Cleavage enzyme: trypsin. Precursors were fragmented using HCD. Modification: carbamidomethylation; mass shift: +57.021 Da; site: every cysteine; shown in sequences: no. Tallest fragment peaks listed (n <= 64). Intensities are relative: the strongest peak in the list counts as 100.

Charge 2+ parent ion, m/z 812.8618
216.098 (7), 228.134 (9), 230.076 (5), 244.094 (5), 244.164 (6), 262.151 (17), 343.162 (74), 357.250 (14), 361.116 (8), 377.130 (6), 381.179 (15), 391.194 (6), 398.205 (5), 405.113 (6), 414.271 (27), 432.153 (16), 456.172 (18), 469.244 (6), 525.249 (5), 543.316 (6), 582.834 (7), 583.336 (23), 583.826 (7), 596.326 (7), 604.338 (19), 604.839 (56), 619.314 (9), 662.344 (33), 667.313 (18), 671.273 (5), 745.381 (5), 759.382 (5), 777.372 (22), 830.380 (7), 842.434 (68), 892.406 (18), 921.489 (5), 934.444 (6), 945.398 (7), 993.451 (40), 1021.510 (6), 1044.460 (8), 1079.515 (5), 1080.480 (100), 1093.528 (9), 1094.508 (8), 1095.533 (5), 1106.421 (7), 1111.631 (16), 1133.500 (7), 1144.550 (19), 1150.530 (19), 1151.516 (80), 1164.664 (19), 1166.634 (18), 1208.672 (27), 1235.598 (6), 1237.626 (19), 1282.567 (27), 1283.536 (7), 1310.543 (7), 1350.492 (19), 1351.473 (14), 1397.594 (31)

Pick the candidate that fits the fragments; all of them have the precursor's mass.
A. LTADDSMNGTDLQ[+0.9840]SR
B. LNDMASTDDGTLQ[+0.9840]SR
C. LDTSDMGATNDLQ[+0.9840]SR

Choose B, LNDMASTDDGTLQ[+0.9840]SR. Per candidate, the matched b and y ions number 4 for A, 12 for B and 3 for C.

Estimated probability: 0.99
Peak identities:
b2: 228.134
int. ND: 230.076
y2: 262.151
b3: 343.162
int. NDM: 361.116
y3: 391.194
int. NDMA: 432.153
y6: 662.344
y7: 777.372
y8: 892.406
y9: 993.451
y10: 1080.480
y11-H2O: 1133.500
y11: 1151.516
y12: 1282.567
y13: 1397.594